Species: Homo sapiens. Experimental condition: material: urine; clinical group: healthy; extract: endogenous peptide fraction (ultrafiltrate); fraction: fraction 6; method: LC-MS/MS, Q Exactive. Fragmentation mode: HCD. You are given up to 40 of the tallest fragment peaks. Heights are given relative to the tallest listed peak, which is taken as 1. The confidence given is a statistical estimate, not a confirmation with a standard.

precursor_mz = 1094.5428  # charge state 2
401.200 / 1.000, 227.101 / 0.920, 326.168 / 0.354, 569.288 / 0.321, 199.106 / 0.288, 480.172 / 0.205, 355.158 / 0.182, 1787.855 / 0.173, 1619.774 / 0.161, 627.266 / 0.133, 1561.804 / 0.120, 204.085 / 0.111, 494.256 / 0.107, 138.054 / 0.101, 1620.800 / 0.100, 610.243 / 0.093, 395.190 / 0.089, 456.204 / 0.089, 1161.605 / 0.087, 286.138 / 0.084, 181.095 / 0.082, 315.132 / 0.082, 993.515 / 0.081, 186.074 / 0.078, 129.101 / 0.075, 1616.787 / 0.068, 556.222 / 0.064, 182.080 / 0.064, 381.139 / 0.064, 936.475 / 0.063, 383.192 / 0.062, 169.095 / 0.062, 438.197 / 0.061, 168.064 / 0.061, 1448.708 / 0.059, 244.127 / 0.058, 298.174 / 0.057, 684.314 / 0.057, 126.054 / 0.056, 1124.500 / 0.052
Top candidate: GNPEQTPVLKPEEEAPAPEVG
Match probability: 90%
Chemical formula: C95H150N24O35
Monoisotopic mass: 2187.0695 Da
Error: +0.7 ppm
Protein: Vitronectin (VTN, P04004)
Location: 108-128
Species: Homo sapiens
Measured neutral mass: 2187.071 Da
Assigned peaks: {"int AP": 169.095, "int TP-H2O": 181.095, "int TP": 199.106, "int PE": 227.101, "y3-H2O": 286.138, "int TPV": 298.174, "int PEV": 326.168, "int PEQ": 355.158, "b4-NH3": 381.139, "y4-H2O": 383.192, "int PAPE": 395.190, "y4": 401.200, "int PEQT": 456.204, "int PAPEV": 494.256, "int PEEEA": 556.222, "y6": 569.288, "b6-NH3": 610.243, "b6": 627.266, "b9": 936.475, "y11": 1124.500, "b11": 1161.605, "y15": 1561.804, "b15": 1619.774, "b17": 1787.855}